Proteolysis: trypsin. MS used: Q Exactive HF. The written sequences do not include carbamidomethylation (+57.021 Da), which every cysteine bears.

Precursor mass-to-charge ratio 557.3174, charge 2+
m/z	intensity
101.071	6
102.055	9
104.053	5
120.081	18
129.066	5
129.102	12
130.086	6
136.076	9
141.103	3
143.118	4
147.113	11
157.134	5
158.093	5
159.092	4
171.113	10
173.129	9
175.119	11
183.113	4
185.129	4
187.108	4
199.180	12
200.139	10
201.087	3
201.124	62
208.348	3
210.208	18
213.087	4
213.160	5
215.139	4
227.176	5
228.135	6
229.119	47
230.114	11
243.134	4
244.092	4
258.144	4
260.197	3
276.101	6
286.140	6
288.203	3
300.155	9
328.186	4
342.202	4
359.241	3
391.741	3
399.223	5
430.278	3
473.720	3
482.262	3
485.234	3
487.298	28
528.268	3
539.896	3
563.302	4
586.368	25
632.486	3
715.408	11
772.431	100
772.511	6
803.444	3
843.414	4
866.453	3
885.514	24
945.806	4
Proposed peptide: DLIGEVGAAIR
Assignment confidence: almost certain, 99%
Competing matches: none in contention
Mods: none
Elemental formula: C48H84N14O16
Theoretical neutral mass: 1112.6190 Da
Share of listed intensity explained: 67%
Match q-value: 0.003
Neutral mass: 1112.620 Da
Fragment assignments:
101.07	int(GA-CO)
102.06	immonium E
129.07	int(GA)
143.12	int(IG-CO)
157.13	int(AI-CO)
158.09	y(1)-NH3
171.11	int(IG)
175.12	y(1)
185.13	int(AI)
199.18	int(LI-CO)
201.12	a(2)
227.18	int(LI)
228.14	int(VGA)
229.12	b(2)
286.14	int(GEV)
288.20	y(2)
300.16	int(IGE)
342.20	b(3)
359.24	y(3)
399.22	b(4)
430.28	y(4)
487.30	y(5)
528.27	b(5)
586.37	y(6)
715.41	y(7)
772.43	y(8)
885.51	y(9)